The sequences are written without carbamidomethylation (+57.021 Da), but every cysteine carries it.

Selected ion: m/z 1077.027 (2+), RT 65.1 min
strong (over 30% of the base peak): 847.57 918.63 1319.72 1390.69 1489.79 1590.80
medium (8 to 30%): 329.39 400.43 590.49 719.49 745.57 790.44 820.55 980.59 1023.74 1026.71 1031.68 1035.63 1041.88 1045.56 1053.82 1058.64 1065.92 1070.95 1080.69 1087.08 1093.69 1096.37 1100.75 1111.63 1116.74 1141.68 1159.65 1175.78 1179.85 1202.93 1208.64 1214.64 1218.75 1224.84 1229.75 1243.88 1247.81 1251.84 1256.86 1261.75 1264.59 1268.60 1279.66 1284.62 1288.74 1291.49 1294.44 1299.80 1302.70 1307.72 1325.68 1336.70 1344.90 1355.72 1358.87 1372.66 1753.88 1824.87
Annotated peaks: 590.49 (y5), 719.49 (y6 +E), 790.44 (y7 +A), 847.57 (y8 +G), 918.63 (y9 +A), 1031.68 (y10 +L), 1159.65 (y11 +Q), 1319.72 (y12 +C), 1390.69 (y13 +A), 1489.79 (y14 +V), 1590.80 (y15 +T), 1753.88 (y16 +Y), 1824.87 (y17 +A), 329.39 (b3 +SLQ), 400.43 (b4 +A), 1141.68 (y11-H2O), 1302.70 (y12-NH3), 1372.66 (y13-H2O), 1218.75 (b11-NH3), 1288.74 (b12-H2O), 745.57 (b7-H2O or y14++)
Top hit: SLQAYTVACQLAGAETGAWR
Est. probability: 0.99
Mods: only the fixed ones; Share of listed intensity explained: 57%; Cleavages seen: 13 of 19; Taxon: Pogona vitticeps; Precursor neutral mass: 2152.039 Da

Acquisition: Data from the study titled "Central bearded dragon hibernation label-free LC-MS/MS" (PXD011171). The sample analysed here came from Pogona vitticeps. Digestion enzyme: trypsin. Which instrument? Orbitrap Fusion Lumos. Low-resolution MS/MS; allow 0.5 m/z on fragment masses.